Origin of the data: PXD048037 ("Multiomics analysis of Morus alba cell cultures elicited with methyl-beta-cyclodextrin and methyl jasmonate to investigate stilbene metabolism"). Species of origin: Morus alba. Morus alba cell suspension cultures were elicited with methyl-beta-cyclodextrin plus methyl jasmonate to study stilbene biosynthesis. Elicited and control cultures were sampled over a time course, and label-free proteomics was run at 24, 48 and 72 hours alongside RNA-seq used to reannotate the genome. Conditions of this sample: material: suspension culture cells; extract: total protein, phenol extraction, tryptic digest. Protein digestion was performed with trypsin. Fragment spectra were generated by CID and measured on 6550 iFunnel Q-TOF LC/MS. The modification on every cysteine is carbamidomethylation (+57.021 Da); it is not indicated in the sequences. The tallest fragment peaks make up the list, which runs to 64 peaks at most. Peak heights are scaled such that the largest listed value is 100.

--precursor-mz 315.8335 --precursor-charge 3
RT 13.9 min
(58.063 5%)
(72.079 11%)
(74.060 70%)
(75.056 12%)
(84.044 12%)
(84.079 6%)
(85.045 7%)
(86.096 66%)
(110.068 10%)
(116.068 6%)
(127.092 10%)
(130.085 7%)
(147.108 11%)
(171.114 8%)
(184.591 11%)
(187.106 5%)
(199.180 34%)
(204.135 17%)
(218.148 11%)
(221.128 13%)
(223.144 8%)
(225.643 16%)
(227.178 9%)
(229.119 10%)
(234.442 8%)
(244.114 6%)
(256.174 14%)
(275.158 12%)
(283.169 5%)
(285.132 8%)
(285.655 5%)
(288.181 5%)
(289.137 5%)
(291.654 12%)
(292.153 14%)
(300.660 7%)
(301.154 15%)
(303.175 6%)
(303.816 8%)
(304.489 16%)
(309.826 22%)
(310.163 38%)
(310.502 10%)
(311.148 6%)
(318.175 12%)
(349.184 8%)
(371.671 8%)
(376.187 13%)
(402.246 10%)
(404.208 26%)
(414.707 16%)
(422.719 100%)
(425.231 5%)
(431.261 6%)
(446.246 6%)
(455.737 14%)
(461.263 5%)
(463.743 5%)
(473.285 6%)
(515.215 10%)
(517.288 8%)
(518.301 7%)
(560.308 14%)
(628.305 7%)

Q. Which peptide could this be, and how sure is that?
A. TFHELNGK (99%)

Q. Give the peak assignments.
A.
mz,ion
422.719,y7++
74.060,y1++
86.096,L/I immonium
309.826,precursor-H2O+++
204.135,y2
301.154,y3-NH3
560.308,y5
221.128,a2
318.175,y3
84.044,E-H2O immonium
184.591,b3-H2O++
515.215,b4
285.132,FH internal
349.184,y6++
130.085,y1-NH3
628.305,b5
431.261,y4
187.106,y2-NH3

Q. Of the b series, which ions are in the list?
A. b4 and b5.

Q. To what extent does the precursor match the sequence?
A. The calculated value is m/z 315.8311, and the resulting error is +7.5 ppm.

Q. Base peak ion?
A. The ion y7++ gives the peak at m/z 422.719; it corresponds to the last 7 residues (FHELNGK), charge 2+.

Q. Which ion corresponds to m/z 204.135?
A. m/z 204.135 is labelled y2, which refers to the last 2 residues (GK), charge 1+.